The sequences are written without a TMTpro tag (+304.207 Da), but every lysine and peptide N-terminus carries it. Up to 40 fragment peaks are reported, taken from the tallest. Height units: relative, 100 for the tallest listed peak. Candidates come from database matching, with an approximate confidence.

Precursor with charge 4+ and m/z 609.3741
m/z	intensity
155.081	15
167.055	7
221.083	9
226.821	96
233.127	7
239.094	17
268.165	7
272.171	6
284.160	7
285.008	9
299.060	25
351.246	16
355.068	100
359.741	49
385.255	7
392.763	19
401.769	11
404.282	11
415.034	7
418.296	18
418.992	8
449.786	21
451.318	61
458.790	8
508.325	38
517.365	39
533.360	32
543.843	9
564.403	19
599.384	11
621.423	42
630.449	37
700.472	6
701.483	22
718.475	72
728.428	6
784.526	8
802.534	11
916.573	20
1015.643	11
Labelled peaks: 451.318 [y1 +K], 564.403 [y2 +I], 621.423 [y3 +G], 718.475 [y4 +P], 359.741 [y4 2+], 418.296 [b1 +I], 517.365 [b2 +V], 630.449 [b3 +L], 701.483 [b4 +A], 802.534 [b5 +T], 916.573 [b6 +N], 1015.643 [b7 +V], 784.526 [b5-H2O], 155.081 [int. PG], 268.165 [int. PGI]
Leading candidate: IVLATNVAETSLTVPGIK [0.99]
PTMs: only the fixed ones | Molecular formula: C98[13C]14H194N22[15N]4O32 | Monoisotopic mass: 2433.4704 Da | Precursor mass error: -1.3 ppm | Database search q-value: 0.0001 | Measured neutral mass: 2433.467 Da

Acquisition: Enzyme used for proteolysis: trypsin. Data were collected on Orbitrap Fusion Lumos.